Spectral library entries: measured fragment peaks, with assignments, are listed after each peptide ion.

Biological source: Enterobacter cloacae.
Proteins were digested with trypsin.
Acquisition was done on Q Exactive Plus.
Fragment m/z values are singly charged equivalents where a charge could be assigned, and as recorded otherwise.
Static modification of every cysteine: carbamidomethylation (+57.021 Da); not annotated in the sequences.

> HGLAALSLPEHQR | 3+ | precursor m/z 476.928
-----
101.072[4] (immonium Q)
102.056[5] (immonium E)
110.072[19] (immonium H)
112.088[2] (immonium R-NH3)
115.087[2]
116.071[2]
120.081[33]
127.087[5]
129.066[2]
129.103[38]
130.087[5]
136.076[14]
143.118[3]
147.114[7]
155.082[6]
157.134[4]
158.093[3] (y1-NH3)
159.077[3]
159.113[4]
165.104[2]
169.098[3]
173.129[56]
175.120[20] (y1)
183.113[3]
183.149[2]
185.165[4]
186.124[4]
187.072[2]
187.108[6]
195.089[5] (b2)
199.109[3]
199.181[37]
200.105[2]
201.123[14]
204.135[2]
205.098[2]
212.104[3]
215.140[3]
217.135[5]
219.150[4]
220.623[2] (y3²⁺)
226.119[3]
227.103[2]
227.176[13]
234.146[3]
237.124[31]
242.152[2] (internal GLA)
245.129[6]
249.161[2]
254.150[4]
265.119[10]
279.135[13]
301.188[18]
303.177[3] (y2)
304.162[8]
308.172[3] (b3)
313.189[3] (internal GLAA)
316.165[5]
316.681[4] (b7-H2O²⁺)
348.190[2]
358.209[27]
369.224[2]
377.180[4]
379.209[8] (b4)
420.220[9]
440.237[18] (y3)
450.247[22] (b5)
465.257[2]
470.267[3]
517.310[5]
519.264[2]
528.317[8]
542.780[3]
549.263[6]
553.272[8]
563.331[12] (b6)
569.280[10] (y4)
576.281[14]
600.310[15]
606.285[29]
630.398[3]
632.355[12] (b7-H2O)
633.337[4]
636.350[2]
639.348[4]
649.310[4] (y5-NH3)
650.368[17] (b7)
656.370[4]
662.328[3]
666.334[100] (y5)
689.369[14]
727.412[45]
753.354[61]
759.345[4]
760.345[5]
779.408[4] (y6)
840.484[4]
866.442[6] (y7)
929.508[7]
951.528[26]
-----
Conf.: 99%

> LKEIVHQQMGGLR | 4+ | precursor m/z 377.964
-----
110.072[11] (immonium H)
112.088[2] (immonium R-NH3)
115.051[1]
115.087[3]
116.071[3]
120.081[2]
129.066[2]
129.103[44]
136.076[6]
140.071[4]
141.066[1]
143.118[8]
156.113[2]
158.093[10] (y1-NH3)
159.079[1]
159.092[5]
168.065[5]
171.114[2]
173.116[2] (y3²⁺)
175.119[50] (y1)
185.092[5]
192.077[1]
197.130[2]
203.103[28]
209.104[7]
215.115[2]
215.139[2]
228.135[2] (internal GGL)
229.133[2]
230.629[2]
231.098[8]
237.135[2]
240.098[1]
242.186[8] (b2)
254.120[2]
257.124[3]
266.125[4]
271.177[3] (y2-NH3)
288.203[8] (y2)
293.162[2]
310.189[3]
321.156[3]
331.211[2]
338.184[7]
345.225[26] (y3)
347.168[46]
369.238[3]
371.229[5] (b3)
372.167[17]
385.220[7] (y4-NH3)
394.185[5] (internal HQQ)
402.247[100] (y4)
423.732[1]
427.720[2]
432.241[3]
442.208[2]
460.251[6]
471.760[2]
475.288[3]
479.261[3] (internal EIVH)
485.251[3]
489.781[1]
510.306[2]
517.272[3]
524.263[60]
533.283[3] (y5)
574.293[7]
583.382[1] (b5)
589.311[2]
606.335[2]
607.323[8]
624.342[7]
635.287[3]
642.335[3]
653.305[10]
670.330[10]
692.441[1]
717.369[2]
718.364[2]
720.440[6] (b6)
735.380[9]
736.394[2]
761.393[3]
831.465[1] (b7-NH3)
846.440[2]
848.494[3]
848.500[14] (b7)
863.474[2]
865.526[25]
891.458[2]
959.531[8] (b8-NH3)
976.562[12] (b8)
1002.576[9]
-----
Conf.: 98%